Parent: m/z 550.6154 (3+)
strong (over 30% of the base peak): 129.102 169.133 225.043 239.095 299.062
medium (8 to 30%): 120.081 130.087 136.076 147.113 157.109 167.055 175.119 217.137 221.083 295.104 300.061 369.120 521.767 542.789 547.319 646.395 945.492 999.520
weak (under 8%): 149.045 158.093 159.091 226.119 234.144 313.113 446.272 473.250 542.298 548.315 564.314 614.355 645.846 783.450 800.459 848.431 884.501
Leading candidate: LMDYKDTHVTTAVR
Reliability: confident
Runners-up: none
Modifications: none
Theoretical neutral mass: 1648.8243 Da
Error: +0.0 ppm
Share of listed intensity explained: 26%
Backbone bonds with an ion: 9 of 13
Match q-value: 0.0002
Measured neutral mass: 1648.824 Da
Ions assigned: immonium Y = 136.076; y1 = 175.119; y5 = 547.319; y6 = 646.395; y9 = 999.520; a2 = 217.137; y1-18 = 157.109; y8 = 884.501; y7 = 783.450; y4 = 446.272; y10^2 = 564.314; y11^2 = 645.846; y1-17 = 158.093

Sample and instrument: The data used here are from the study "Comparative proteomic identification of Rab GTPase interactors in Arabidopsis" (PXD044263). This sample is of Arabidopsis thaliana origin. Conditions of this sample: strain: Col-0; material: roots; treatment: naphthyl acetic acid; dose: 5 µM; time: 3 days after treatment (17 days growth); medium: 0.3x Murashige and Skoog, 1% sucrose, liquid; extract: anti-GFP co-immunoprecipitation of crosslinked microsomes. Digestion: trypsin. Which instrument? Q Exactive.